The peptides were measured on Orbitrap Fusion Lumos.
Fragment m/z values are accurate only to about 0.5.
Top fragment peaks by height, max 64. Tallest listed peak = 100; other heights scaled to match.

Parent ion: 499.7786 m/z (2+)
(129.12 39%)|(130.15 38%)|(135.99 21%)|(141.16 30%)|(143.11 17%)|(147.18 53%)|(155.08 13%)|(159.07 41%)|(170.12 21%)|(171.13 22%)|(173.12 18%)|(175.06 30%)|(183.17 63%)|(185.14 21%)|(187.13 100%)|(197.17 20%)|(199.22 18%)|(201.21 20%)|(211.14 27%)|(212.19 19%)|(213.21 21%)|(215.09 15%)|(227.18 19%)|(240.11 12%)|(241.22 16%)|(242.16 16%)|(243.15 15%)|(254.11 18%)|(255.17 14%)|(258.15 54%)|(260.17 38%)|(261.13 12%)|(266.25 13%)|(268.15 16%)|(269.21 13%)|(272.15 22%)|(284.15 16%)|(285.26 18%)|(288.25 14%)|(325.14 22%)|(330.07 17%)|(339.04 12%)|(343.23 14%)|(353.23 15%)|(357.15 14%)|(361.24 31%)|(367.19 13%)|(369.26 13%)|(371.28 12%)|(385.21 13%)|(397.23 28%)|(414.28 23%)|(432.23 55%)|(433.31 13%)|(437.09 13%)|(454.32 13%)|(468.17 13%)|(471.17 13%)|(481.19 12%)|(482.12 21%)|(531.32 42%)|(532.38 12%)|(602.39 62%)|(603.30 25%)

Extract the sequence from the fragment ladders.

The precursor appears at m/z 499.7786 with charge 2+; its neutral mass is 997.543 Da.

y ladder, read from the C-terminal end, beginning with water plus a proton (19.018):
y1 147.18: +128.16 = K/Q
y2 260.17: +112.99 = L/I
y3 361.24: +101.07 = T
y4 432.23: +70.99 = A
y5 531.32: +99.09 = V
y6 602.39: +71.07 = A
Last y -> MH+ (whole peptide): 396.16 = a gap (residues unknown)

b ladder from the N-terminus, baseline proton = 1.007:
b2 211.14: +210.13 = a gap, perhaps L/I + P
b3 268.15: +57.01 = G
b4 397.23: +129.08 = E
b5 468.17: +70.94 = A

Sequence with mass gaps: <gap 210.13>GEAVATL(K/Q). Any L could be I.

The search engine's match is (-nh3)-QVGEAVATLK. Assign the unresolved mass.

210.13 = (-nh3)-QV (calculated 210.100)
The whole peptide comes to 997.544 Da, against 997.543 measured.

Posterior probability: 99%
Fragment annotation:
| m/z | ion |
|---|---|
| 129.12 | y1-H2O |
| 147.18 | y1 |
| 183.17 | a2 |
| 211.14 | b2 |
| 240.11 | a3 |
| 242.16 | y2-H2O |
| 260.17 | y2 |
| 268.15 | b3 |
| 343.23 | y3-H2O |
| 361.24 | y3 |
| 397.23 | b4 |
| 414.28 | y4-H2O |
| 432.23 | y4 |
| 433.31 | y4+i |
| 468.17 | b5 |
| 531.32 | y5 |
| 532.38 | y5+i |
| 602.39 | y6 |
| 603.30 | y6+i |